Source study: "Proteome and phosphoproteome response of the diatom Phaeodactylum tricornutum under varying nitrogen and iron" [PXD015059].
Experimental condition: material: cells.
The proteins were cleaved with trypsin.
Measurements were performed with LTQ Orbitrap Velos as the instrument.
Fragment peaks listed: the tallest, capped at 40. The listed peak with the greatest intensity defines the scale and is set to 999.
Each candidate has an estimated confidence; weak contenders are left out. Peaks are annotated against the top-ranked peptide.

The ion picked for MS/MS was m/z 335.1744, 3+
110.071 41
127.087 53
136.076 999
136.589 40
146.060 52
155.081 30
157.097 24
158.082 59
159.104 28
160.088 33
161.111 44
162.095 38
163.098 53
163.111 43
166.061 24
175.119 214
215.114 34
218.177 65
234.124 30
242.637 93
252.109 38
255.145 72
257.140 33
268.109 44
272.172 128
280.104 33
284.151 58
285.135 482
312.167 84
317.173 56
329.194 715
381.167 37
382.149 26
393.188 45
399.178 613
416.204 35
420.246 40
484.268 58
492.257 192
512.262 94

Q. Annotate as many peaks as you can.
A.
* 175.119 = y(1)
* 272.172 = y(2)
* 136.589 = y(2)²⁺
* 329.194 = y(3)
* 492.257 = y(4)
* 285.135 = b(2)
* 399.178 = b(3)
* 512.262 = b(4)
* 255.145 = y(2)-NH3
* 312.167 = y(3)-NH3
* 381.167 = b(3)-H2O
* 382.149 = b(3)-NH3
* 257.140 = a(2)
* 484.268 = a(4)
* 127.087 = internal GP-CO
* 155.081 = internal GP
* 252.109 = internal HN
* 110.071 = immonium H
* 136.076 = immonium Y

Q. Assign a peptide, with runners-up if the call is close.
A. FHNIYGPR
Conf.: very high

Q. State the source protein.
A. NAD-dependent epimerase/dehydratase domain-containing protein (PTTT1_LOCUS29762, A0A8J9TFB8), residues 187 to 194.

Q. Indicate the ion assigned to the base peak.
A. What appears at m/z 136.076 is immonium Y, namely the immonium ion of tyrosine.